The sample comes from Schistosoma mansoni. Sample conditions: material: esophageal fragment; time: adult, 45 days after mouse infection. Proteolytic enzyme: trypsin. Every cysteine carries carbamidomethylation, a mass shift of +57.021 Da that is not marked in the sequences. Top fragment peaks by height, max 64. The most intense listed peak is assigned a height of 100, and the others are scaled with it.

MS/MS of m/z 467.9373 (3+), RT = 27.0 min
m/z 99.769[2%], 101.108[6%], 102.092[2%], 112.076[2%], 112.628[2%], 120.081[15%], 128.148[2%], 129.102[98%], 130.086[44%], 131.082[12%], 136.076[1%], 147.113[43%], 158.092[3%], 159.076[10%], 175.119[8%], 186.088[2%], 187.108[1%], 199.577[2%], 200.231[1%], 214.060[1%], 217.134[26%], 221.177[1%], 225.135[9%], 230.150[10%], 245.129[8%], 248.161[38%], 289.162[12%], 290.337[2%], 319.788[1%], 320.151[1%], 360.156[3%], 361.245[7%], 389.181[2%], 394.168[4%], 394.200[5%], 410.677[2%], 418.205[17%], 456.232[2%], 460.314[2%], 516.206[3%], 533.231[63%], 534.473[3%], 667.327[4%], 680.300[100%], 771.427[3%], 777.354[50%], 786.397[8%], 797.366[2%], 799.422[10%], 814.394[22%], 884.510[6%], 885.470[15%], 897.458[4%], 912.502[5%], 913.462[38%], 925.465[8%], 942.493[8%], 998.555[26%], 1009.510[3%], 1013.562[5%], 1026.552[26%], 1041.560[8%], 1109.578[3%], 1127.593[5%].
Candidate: KNANRPNFVITK (80%)
What each peak is: a_1 at 101.108 | imm F at 120.081 | y_1-H2O at 129.102 | y_1-NH3 at 130.086 | y_1 at 147.113 | b_2-H2O at 225.135 | y_2-H2O at 230.150 | y_2 at 248.161 | y_3 at 361.245 | int. NANR at 456.232 | y_4 at 460.314 | b_8-NH3 at 925.465 | b_8 at 942.493 | a_9 at 1013.562 | b_9 at 1041.560
Probably co-isolated: GTPFDENR/2 at m/z 468.22, with b_2 at 159.076 | y_1 at 175.119 | y_2 at 289.162 | y_3 at 418.205 | y_4 at 533.231 | y_5 at 680.300 | y_6 at 777.354